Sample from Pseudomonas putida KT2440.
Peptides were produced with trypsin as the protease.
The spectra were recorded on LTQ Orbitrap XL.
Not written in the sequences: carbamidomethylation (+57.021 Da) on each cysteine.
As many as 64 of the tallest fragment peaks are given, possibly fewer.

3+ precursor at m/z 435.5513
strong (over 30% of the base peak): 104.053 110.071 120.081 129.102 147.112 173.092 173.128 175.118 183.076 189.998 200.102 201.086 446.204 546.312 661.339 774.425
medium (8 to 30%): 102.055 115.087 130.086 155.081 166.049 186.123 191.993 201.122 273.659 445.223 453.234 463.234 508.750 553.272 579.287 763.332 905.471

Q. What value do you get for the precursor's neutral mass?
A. Neutral mass: 1303.632 Da; formula: (m/z − 1.00728) × 3.

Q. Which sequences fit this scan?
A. AQAEMLDWRGK, 0.99

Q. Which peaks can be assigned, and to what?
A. 102.055 immonium E; 104.053 immonium M; 129.102 y1-H2O; 130.086 y1-NH3; 147.112 y1; 173.092 internal AE-CO; 183.076 b2-NH3; 186.123 y2-H2O; 200.102 b2; 201.086 internal AE; 273.659 y4²⁺; 453.234 y7²⁺; 508.750 y8-H2O²⁺; 546.312 y4; 553.272 y9²⁺; 661.339 y5; 774.425 y6; 905.471 y7

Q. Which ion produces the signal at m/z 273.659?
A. m/z 273.659 = y4²⁺; the last 4 residues (WRGK), charge 2+.

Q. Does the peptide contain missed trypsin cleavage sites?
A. The sequence shows 1: after R9.

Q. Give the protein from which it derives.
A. Phosphoserine aminotransferase (serC, Q88M07), residues 23 to 33.